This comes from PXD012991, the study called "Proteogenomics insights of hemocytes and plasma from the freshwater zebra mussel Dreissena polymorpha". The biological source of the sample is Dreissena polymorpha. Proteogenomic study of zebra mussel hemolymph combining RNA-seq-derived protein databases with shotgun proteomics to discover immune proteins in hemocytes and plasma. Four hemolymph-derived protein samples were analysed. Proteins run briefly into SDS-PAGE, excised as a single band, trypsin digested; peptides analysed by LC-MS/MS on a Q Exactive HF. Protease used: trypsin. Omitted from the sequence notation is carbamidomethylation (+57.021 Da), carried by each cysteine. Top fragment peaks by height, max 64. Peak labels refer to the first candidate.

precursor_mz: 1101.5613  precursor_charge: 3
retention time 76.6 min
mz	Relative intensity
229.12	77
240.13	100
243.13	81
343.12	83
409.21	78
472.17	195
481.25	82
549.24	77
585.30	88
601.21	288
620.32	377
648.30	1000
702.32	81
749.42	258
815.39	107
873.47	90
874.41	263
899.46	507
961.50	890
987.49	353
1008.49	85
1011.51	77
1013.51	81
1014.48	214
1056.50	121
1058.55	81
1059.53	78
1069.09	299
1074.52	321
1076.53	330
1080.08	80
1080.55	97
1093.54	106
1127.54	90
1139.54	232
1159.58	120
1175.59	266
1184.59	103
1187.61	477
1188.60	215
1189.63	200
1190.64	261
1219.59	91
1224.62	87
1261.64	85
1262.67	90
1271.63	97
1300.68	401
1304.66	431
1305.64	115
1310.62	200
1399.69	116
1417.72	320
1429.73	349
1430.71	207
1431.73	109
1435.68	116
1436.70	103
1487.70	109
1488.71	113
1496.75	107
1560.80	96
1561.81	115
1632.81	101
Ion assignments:
229.12,int. EV
243.13,int. EI
481.25,y8^2+
549.24,b4
585.30,b10-18^2+
620.32,a5
648.30,b5
749.42,y6
874.41,b7
961.50,y8
987.49,b8
1056.50,b9-18
1074.52,b9
1076.53,y9
1175.59,y10
1187.61,b10
1300.68,b11
1304.66,y11
1399.69,y12-18
1417.72,y12
1429.73,b12
ID: RDNYVPEISLLEQNDVIEVDPDTKEMLK
Probability: 90%
Modified residues: none
Calculated mass: 3301.6388 Da
Mass error: +7.0 ppm
Bond coverage: 14 of 27
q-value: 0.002
Observed mass: 3301.662 Da
Stretches of unproven order: R1-Y4, P6-E7, Q13-V16, P21-D22, T23-K28